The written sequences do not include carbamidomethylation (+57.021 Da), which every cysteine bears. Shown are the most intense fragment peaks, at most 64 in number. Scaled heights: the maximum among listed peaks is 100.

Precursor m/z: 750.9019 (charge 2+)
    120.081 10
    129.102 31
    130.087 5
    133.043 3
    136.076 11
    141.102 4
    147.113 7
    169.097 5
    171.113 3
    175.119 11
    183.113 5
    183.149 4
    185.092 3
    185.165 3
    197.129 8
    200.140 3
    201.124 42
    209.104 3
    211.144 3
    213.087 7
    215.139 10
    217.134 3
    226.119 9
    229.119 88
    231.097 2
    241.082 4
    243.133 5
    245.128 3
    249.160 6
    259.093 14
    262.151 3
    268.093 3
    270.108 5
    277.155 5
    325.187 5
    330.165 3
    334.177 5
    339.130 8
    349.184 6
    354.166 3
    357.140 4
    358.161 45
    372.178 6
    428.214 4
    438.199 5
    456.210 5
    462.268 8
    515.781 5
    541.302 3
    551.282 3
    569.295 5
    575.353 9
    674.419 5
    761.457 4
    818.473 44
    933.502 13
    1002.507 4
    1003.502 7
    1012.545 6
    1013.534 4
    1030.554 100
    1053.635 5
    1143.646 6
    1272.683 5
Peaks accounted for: y1 +R at 175.119, y2 +S at 262.151, y3 +S at 349.184, y4 +L at 462.268, y5 +I at 575.353, y6 +V at 674.419, y7 +S at 761.457, y8 +G at 818.473, y9 +D at 933.502, y10 +P at 1030.554, y10++ at 515.781, y11 +L at 1143.646, y12 +E at 1272.683, b2 +VE at 229.119, b3 +E at 358.161, y2-NH3 at 245.128, y10-H2O at 1012.545, y10-NH3 at 1013.534, a2 at 201.124, a3 at 330.165, internal-LP-CO at 183.149, internal-PD-CO at 185.092, internal-LP at 211.144, internal-PD at 213.087, internal-EL-CO at 215.139, internal-EE-CO at 231.097, internal-EE-H2O at 241.082, internal-EL at 243.133, internal-EE at 259.093, internal-PDG at 270.108, internal-EEL-H2O at 354.166, internal-PDGS at 357.140, internal-EEL at 372.178, internal-PDGSV at 456.210, internal-PDGSVI at 569.295
Sequence: VEELPDGSVILSSR (firm, 99%)
Monoisotopic mass: 1499.7831 Da; Precursor error: +4.1 ppm; Bond coverage: 12 of 13; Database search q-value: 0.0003; Protein: exo-alpha-sialidase (TDE_0471, Q73QH2); Residues: 341-354; Protein's organism: Treponema denticola; Precursor neutral mass: 1499.789 Da; Residues the ladder does not order: V1-E2

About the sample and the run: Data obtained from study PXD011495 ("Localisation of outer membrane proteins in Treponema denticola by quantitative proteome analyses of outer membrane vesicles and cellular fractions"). Sample source (organism): Treponema denticola ATCC 35405. Sample details: strain: ATCC 35405. The digesting enzyme was trypsin. Mass spectrometer Q Exactive, fragmentation HCD.